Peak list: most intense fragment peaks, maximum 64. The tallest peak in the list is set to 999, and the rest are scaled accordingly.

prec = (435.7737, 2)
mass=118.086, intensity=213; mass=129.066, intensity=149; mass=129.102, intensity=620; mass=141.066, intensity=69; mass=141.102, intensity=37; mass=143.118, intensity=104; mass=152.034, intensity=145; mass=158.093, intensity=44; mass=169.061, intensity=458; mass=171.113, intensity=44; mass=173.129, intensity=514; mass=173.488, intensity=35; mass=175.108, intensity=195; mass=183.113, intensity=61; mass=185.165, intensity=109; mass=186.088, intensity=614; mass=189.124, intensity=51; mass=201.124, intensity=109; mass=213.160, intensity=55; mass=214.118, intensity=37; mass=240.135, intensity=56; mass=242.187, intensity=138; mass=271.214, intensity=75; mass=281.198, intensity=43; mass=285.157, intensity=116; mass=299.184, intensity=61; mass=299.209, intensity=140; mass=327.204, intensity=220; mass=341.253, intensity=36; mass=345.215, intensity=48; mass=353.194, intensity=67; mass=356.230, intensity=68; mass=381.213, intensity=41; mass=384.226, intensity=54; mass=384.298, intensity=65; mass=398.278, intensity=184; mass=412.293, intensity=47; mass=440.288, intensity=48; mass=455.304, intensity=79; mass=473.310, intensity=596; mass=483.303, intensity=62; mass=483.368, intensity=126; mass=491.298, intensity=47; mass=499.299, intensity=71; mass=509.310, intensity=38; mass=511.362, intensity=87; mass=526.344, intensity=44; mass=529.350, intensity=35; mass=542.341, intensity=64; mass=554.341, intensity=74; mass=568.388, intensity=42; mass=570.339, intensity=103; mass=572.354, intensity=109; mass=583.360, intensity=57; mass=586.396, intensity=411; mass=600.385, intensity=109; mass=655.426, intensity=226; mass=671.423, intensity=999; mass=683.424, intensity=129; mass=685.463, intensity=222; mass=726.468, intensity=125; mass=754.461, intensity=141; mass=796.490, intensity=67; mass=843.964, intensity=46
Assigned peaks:
y1: 118.086
y2: 175.108
y4: 345.215
y5: 473.310
y6: 586.396
y7: 685.463
b2: 186.088
b3: 285.157
b6: 583.360
y4-18: 327.204
y8-17: 796.490
b2-17: 169.061
b4-17: 381.213
b5-17: 509.310
a2: 158.093
IKG internal: 299.209
VIK internal: 341.253
KGIG internal: 356.230
VIKG internal: 398.278
IKGI internal: 412.293
Likeliest peptide: GQVIKGIGV 99%
Mods: none
Elemental formula: C39H71N11O11
Calculated mass: 869.5335 Da
Precursor error: -0.7 ppm
Intensity explained: 41%
Cleavages seen: 7 of 8
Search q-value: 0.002
From protein: Peptidyl-prolyl cis-trans isomerase D (PPID, Q08752)
Position in protein: 150-158
Taxon: Homo sapiens
Stretches of unproven order: G1-Q2

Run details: Source species: Homo sapiens. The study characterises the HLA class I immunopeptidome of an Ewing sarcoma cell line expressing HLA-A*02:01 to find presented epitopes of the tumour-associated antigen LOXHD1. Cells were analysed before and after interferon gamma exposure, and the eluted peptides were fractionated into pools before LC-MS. The sample: run type: fraction series; strain: SK-N-MC expressing HLA-A*02:01; material: cells; health: Ewing sarcoma; treatment: untreated; extract: HLA class I peptides (bb7.2 immunoprecipitation); fraction: 7. No enzymatic digestion preceded the measurement of these peptides. Instrument of acquisition: Orbitrap Fusion.